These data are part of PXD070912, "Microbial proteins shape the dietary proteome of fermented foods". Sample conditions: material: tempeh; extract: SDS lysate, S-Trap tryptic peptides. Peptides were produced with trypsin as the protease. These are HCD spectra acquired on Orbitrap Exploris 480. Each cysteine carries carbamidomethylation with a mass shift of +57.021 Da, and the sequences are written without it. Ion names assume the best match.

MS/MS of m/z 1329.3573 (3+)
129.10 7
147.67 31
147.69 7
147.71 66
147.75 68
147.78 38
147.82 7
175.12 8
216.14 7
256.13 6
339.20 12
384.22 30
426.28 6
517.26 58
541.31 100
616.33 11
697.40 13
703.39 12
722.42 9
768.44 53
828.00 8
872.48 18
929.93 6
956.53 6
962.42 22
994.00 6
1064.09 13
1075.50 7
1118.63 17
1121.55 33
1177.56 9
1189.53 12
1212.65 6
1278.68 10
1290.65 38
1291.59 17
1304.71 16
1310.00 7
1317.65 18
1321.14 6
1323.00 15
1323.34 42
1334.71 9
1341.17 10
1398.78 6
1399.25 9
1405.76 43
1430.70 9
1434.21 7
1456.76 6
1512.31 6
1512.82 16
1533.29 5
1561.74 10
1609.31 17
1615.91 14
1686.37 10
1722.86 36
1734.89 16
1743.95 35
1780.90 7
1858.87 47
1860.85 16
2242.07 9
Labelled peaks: 175.12 = y1 +R; 517.26 = y4 +PMN; 616.33 = y5 +V; 962.42 = y8 +GCE; 1075.50 = y9 +L; 1189.53 = y10 +N; 1430.70 = y12 +IQ; 1561.74 = y13 +M; 1858.87 = y16 +PAE; 929.93 = y16^2; 994.00 = y17^2 +K; 2242.07 = y20 +PAS; 1121.55 = y20^2; 1290.65 = y23^2 +PIQ; 1341.17 = y24^2 +T; 1434.21 = y25^2 +W; 1609.31 = y29^2; 1722.86 = y32^2 +GVA; 1310.00 = y36^3; 426.28 = b4; 541.31 = b5 +N[Deamidated]; 697.40 = b7 +GV; 768.44 = b8 +A; 1118.63 = b12; 1304.71 = b13 +W; 1405.76 = b14 +T; 703.39 = b14^2; 1615.91 = b16 +PI; 1743.95 = b17 +Q; 872.48 = b17^2; 956.53 = b19^2 +PA; 1064.09 = b21^2 +SK; 1212.65 = b24^2 +PAE; 1334.71 = b26^2 +MI; 1512.31 = b29^2 +QNL; 1734.89 = b33^2; 1323.00 = parent-H2O^3; 1323.34 = parent-NH3^3; 216.14 = int(SK); 256.13 = int(PAS); 339.20 = int(PIQ); 384.22 = int(PASK); 1512.82 = b29^2 iso1
Top candidate: GIRVN[Deamidated]GVAPGPVWTPIQPASKPAEMIQNLGCEVPMNR via the M+1 peak
Estimated confidence: 0.90
Mods: deamidation on N5
Elemental formula: C174H282N50O51S3
Matched intensity: 71%
Bonds covered: 22 of 36
Precursor neutral mass: 3985.050 Da (M+1 peak)
Order taken from the database: I2-V4, G6-V7, P9-V12, P15-I16, P18-A19, P22-E24, G30-E32, P34-N36